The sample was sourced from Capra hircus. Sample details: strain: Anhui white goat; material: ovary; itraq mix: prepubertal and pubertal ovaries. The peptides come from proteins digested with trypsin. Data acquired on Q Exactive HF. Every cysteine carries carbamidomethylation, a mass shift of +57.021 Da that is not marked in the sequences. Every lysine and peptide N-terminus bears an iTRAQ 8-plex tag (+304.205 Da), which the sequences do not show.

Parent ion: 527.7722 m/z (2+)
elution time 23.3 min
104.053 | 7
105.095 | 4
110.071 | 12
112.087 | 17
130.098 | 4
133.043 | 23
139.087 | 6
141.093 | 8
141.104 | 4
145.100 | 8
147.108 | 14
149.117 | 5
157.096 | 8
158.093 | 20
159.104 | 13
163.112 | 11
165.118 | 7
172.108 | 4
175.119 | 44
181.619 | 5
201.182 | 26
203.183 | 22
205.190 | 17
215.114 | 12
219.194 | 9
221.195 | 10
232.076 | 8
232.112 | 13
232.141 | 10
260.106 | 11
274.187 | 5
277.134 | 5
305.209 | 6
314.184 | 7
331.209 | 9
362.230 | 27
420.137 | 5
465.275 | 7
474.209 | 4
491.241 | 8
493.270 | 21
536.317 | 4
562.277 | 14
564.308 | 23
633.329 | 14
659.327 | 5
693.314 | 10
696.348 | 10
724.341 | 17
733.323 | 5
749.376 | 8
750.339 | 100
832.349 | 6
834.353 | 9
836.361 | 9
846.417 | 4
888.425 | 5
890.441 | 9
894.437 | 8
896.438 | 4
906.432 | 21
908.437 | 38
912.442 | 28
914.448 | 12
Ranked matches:
- GMACVGR: very strong
Mods: only the fixed ones
Formula: C35[13C]7H75N14[15N]O12S2
Monoisotopic mass: 1053.5366 Da
Precursor error: -6.4 ppm
Share of listed intensity explained: 35%
Backbone bonds with an ion: 6 of 6
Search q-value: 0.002
Precursor neutral mass: 1053.530 Da
Residues the ladder does not order: none
Interpreted peaks:
175.119	y1 +R
232.141	y2 +G
331.209	y3 +V
491.241	y4 +C
562.277	y5 +A
693.314	y6 +M
362.230	b1 +G
493.270	b2 +M
564.308	b3 +A
724.341	b4 +C
158.093	y1-NH3
215.114	y2-NH3
314.184	y3-NH3
474.209	y4-NH3
465.275	a2
536.317	a3
696.348	a4
104.053	imm M
112.087	imm R-NH3
133.043	imm C(cam)